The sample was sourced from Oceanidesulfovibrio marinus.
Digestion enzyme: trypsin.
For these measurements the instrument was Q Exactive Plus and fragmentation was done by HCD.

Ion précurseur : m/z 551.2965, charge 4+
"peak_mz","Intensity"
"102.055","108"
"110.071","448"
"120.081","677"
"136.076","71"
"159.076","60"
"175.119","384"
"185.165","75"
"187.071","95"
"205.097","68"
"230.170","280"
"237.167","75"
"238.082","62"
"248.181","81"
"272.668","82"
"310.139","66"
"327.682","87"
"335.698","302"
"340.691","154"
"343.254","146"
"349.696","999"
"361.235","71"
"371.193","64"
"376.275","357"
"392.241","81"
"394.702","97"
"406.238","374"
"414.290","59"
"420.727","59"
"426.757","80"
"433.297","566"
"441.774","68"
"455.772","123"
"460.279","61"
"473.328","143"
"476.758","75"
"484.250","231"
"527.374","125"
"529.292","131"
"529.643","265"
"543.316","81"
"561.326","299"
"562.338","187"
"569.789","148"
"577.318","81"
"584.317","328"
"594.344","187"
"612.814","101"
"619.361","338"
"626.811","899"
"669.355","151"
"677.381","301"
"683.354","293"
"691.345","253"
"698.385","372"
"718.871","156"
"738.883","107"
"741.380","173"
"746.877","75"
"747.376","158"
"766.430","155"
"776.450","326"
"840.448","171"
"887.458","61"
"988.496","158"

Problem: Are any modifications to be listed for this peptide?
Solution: Yes, the following: a TMT 6/10/11-plex tag on the N-terminus and a TMT 6/10/11-plex tag on K16.

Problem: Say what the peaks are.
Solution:
  376.275 y1
  433.297 y2
  562.338 y3
  619.361 y4
  766.430 y5
  343.254 b1
  476.758 b6++
  569.789 b8++
  626.811 b9++
  683.354 b10++
  718.871 b11++
  272.668 y3-H2O++
  102.055 imm E
  110.071 imm H
  120.081 imm F
  136.076 imm Y
  230.170 whole tag

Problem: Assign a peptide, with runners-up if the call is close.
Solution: [+229.1629]-LPPYHDGENIAFGEGK[+229.1629] [0.99]

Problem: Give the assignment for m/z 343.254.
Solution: The identity of the m/z 343.254 peak is b1: the first residue (L), charge 1+.

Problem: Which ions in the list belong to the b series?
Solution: b1, b6, b8, b9, b10 and b11.